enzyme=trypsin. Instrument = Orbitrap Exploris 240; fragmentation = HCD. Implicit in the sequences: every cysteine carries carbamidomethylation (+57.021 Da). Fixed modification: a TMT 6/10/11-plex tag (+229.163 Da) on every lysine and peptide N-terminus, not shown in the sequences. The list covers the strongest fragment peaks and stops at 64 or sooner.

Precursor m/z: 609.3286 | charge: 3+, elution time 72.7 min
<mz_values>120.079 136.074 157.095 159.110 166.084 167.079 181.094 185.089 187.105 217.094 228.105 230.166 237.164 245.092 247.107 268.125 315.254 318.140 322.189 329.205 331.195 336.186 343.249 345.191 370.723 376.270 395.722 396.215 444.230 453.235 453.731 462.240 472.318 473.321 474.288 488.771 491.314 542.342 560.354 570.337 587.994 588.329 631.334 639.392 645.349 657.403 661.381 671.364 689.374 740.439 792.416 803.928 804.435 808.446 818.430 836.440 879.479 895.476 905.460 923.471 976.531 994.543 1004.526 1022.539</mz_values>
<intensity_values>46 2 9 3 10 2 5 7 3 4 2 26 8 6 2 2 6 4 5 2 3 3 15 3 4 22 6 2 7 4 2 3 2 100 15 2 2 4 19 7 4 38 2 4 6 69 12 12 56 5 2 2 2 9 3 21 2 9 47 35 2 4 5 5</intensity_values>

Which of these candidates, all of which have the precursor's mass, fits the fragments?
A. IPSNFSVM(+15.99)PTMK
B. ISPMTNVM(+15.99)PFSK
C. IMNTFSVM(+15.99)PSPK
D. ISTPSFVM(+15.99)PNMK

Option C.

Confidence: almost certain
Peak identities: 120.08 = F immonium, 157.10 = internal-PS-CO, 159.11 = internal-SV-CO, 167.08 = internal-PS-H2O, 185.09 = internal-PS, 187.11 = internal-SV, 230.17 = tag ion, 237.16 = y2++, 245.09 = internal-M(+15.99)P, 247.11 = internal-VM(+15.99), 315.25 = a1, 329.21 = y4++, 343.25 = b1, 376.27 = y1, 473.32 = y2, 474.29 = b2, 542.34 = y3-H2O, 560.35 = y3, 587.99 = precursor-CH4SO+++, 588.33 = b3, 639.39 = y4-H2O, 657.40 = y4, 661.38 = a4, 671.36 = b4-H2O, 689.37 = b4, 740.44 = y5-CH4SO, 804.44 = y5, 808.45 = a5, 818.43 = b5-H2O, 836.44 = b5, 895.48 = a6, 905.46 = b6-H2O, 923.47 = b6, 994.54 = a7, 1004.53 = b7-H2O, 1022.54 = b7